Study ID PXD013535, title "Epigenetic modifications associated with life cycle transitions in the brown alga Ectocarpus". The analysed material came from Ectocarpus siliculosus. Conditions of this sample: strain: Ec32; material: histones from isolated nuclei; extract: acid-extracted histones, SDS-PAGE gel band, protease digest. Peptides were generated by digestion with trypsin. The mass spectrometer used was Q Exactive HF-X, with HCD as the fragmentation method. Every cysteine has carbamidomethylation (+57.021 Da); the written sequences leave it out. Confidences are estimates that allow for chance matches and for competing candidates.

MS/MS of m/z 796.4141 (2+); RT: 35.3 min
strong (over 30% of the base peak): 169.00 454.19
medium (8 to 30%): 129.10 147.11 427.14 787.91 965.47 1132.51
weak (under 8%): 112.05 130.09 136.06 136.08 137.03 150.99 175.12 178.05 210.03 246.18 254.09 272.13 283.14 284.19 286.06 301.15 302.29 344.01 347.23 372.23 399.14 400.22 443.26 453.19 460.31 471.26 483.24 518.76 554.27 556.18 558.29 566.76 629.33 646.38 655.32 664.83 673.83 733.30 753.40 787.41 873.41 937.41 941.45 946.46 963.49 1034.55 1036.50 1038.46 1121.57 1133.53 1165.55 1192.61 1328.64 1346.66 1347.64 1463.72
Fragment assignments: y1 +K at 147.11, y2 +V at 246.18, y3 +T at 347.23, y4 +L at 460.31, y6 +AD at 646.38, y9 +STE at 963.49, y10 +A at 1034.55, y11 +S at 1121.57, y12 +A at 1192.61, y15 +GDV at 1463.72, b3 +KGD at 301.15, b4 +V at 400.22, b5 +A at 471.26, b6 +S at 558.29, b7 +A at 629.33, b10 +STE at 946.46, b12 +AD at 1132.51, b12^2 at 566.76, b14 +LT at 1346.66, b14^2 at 673.83, y1-H2O at 129.10, y1-NH3 at 130.09, b3-H2O at 283.14, b14-H2O at 1328.64, b14-H2O^2 at 664.83, a4 at 372.23, a5 at 443.26, prec-H2O^2 at 787.41, prec-NH3^2 at 787.91, int GDV at 272.13
Best hit: KGDVASASTEADLTVK
Estimated confidence: 0.99
Molecular formula: C66H114N18O27; Theoretical neutral mass: 1590.8101 Da; Error: +2.2 ppm; Backbone bonds with an ion: 11 of 15; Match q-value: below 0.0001; Species: Ectocarpus siliculosus; Order not shown by the fragments: G2-D3, S8-E10, A11-D12